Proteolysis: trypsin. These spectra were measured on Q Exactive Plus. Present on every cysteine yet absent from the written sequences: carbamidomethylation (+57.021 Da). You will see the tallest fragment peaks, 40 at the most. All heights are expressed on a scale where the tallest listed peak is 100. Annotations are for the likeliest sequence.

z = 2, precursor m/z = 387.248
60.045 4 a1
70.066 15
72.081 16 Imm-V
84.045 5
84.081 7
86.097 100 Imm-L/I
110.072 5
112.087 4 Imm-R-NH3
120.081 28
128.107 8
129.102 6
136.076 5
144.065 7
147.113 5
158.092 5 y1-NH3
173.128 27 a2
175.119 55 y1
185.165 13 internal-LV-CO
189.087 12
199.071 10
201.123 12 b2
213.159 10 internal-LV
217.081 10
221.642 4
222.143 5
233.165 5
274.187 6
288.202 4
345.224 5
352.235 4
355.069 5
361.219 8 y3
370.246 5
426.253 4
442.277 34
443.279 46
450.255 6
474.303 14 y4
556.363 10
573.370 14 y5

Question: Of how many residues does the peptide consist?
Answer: Number of residues: 7.

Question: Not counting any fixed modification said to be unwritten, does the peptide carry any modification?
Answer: No modification to report.

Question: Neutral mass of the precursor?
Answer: 772.481 Da, which is the difference m/z − 1.00728 multiplied by 2.

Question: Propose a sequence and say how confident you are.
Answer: SLVLVSR
P(correct): 0.95
Also possible: n/a

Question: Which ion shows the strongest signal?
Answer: That peak, m/z 86.097, is Imm-L/I: the immonium ion of leucine or isoleucine.